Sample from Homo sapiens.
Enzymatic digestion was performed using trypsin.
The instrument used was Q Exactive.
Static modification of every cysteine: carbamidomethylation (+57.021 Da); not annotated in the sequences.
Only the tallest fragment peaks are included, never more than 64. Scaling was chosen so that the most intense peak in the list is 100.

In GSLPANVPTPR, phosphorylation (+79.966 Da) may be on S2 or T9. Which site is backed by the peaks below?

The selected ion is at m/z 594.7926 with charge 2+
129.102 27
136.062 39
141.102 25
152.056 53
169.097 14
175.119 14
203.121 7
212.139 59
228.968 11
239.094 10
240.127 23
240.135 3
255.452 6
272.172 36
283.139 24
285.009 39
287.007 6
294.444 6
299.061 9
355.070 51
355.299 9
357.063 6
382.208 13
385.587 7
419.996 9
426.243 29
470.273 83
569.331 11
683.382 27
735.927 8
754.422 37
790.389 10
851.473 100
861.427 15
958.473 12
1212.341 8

Assigned site S2: GS(ph)LPANVPTPR. y4 at 470.273, y7 at 754.422 and y8 at 851.473 will fit S2 but will not fit T9.

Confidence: firm
Assignments:
- 175.12: y1
- 272.17: y2
- 470.27: y4
- 683.38: y6
- 754.42: y7
- 851.47: y8
- 426.24: y8++
- 240.14: b3-H3PO4
- 141.10: internal PA-CO
- 169.10: internal PA
- 283.14: internal PAN
- 382.21: internal PANV